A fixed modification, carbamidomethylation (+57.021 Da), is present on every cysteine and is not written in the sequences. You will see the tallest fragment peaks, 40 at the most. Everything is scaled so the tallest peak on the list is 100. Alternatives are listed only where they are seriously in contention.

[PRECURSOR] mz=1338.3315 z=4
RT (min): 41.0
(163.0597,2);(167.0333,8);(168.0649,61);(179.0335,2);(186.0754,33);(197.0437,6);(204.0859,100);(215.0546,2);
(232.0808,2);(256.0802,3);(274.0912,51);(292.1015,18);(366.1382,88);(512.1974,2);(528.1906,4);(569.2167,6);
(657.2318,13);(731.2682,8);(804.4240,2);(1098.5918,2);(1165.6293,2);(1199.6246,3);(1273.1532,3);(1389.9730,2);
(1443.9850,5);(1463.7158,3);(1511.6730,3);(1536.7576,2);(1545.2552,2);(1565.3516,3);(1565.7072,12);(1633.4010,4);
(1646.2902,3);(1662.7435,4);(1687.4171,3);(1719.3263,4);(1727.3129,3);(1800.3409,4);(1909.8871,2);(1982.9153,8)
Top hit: unidentified
Neutral mass: 5349.297 Da

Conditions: Digest: trypsin. Precursors were fragmented using HCD.